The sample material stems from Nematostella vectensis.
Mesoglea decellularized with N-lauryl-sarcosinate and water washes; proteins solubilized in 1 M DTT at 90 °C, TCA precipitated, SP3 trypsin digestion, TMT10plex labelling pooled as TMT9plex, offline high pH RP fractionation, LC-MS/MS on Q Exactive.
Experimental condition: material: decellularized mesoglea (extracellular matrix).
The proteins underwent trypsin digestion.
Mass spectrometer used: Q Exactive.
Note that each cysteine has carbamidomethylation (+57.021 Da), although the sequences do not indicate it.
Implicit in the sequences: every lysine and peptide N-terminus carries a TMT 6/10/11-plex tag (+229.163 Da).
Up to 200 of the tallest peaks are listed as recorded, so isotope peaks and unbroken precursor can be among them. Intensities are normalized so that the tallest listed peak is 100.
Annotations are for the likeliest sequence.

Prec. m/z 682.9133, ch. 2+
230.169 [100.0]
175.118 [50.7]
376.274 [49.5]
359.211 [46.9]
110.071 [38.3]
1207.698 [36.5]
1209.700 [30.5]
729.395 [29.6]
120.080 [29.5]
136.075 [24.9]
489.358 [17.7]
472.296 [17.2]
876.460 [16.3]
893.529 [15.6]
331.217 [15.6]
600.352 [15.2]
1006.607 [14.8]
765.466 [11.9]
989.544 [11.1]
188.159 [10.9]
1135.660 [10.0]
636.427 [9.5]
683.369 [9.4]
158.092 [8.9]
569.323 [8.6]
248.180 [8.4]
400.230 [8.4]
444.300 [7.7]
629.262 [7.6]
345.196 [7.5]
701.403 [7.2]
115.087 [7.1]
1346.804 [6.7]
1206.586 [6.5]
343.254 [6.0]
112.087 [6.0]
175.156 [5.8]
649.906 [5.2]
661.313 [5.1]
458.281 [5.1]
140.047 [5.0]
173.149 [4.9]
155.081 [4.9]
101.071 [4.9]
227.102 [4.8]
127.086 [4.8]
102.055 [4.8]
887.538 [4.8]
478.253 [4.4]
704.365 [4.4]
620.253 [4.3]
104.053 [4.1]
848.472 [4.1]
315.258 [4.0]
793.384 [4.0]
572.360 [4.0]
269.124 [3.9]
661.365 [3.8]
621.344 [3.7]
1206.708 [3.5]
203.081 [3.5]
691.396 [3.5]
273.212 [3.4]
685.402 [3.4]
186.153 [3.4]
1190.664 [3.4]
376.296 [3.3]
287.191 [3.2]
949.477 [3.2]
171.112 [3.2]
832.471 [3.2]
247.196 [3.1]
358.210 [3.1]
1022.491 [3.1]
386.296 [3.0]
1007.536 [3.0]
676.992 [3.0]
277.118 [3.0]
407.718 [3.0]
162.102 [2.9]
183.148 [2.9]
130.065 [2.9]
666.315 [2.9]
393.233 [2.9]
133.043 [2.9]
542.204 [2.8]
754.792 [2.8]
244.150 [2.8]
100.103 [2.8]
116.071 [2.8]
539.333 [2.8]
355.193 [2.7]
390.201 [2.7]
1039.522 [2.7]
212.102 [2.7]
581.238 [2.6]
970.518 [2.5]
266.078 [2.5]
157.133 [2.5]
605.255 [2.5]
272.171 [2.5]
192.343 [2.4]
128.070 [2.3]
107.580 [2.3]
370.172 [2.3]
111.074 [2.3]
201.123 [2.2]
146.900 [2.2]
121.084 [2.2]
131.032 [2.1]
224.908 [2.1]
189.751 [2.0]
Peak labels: y1 +K (376.274), y2 +L (489.358), y3 +F (636.427), y4 +E (765.466), y5 +Q (893.529), y6 +I (1006.607), b1 +E (359.211), b2 +I (472.296), b3 +Q (600.352), b4 +E (729.395), b5 +F (876.460), b6 +L (989.544), a1 (331.217), a2 (444.300), a3 (572.360), a4 (701.403), a5 (848.472), int(EFL) (390.201), imm. Q (101.071), imm. E (102.055), imm. F (120.080), intact tag (230.169), imm. F iso1 (121.084)
Peptide: EIQEFLK
Certainty: very high, 99%
Close rivals: none found
Mass error: +0.3 ppm
Intensity explained: 46%
Bond coverage: 6 of 6
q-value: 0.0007